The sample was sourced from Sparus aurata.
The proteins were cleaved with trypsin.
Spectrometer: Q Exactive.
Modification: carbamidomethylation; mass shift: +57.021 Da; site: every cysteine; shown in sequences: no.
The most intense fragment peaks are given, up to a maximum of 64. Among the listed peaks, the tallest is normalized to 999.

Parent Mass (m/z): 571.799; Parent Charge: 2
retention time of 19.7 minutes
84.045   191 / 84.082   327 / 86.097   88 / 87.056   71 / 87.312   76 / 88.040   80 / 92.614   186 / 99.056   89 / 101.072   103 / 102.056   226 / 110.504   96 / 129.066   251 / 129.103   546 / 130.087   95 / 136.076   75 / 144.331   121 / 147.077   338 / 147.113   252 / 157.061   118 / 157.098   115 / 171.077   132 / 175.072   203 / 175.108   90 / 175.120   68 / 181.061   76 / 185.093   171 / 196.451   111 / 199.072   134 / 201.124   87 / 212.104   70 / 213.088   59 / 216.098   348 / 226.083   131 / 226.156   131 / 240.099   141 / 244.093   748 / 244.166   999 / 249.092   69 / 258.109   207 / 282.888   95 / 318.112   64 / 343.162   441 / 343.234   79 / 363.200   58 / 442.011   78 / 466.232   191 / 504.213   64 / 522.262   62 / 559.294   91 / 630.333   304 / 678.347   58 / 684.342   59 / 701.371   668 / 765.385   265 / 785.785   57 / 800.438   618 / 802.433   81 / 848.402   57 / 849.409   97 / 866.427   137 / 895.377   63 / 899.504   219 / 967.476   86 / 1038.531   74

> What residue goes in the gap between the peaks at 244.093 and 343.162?
Observed difference: 99.069. Matching residue: valine (V). Residue mass: 99.068.

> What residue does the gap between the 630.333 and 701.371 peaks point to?
The two peaks differ by 71.038; this matches alanine (A), residue mass 71.037.

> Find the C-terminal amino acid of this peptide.
Residue: arginine (R).

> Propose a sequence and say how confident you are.
NEVVAAQQQR
Estimated confidence: 99%

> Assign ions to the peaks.
84.05 is imm. E-H2O; 87.06 is a1; 101.07 is imm. Q; 102.06 is imm. E; 175.12 is y1; 216.10 is a2; 226.08 is b2-H2O; 244.09 is b2; 343.16 is b3; 559.29 is y4; 630.33 is y5; 684.34 is y6-NH3; 701.37 is y6; 800.44 is y7; 899.50 is y8

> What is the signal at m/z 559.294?
At m/z 559.294 the ion is y4, which denotes the last 4 residues (QQQR), charge 1+.

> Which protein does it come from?
Plectin b (LOC115567390, A0A671WSJ2), residues 1795 to 1804.

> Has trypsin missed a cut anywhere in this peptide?
There are none.

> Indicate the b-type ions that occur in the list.
b2 and b3.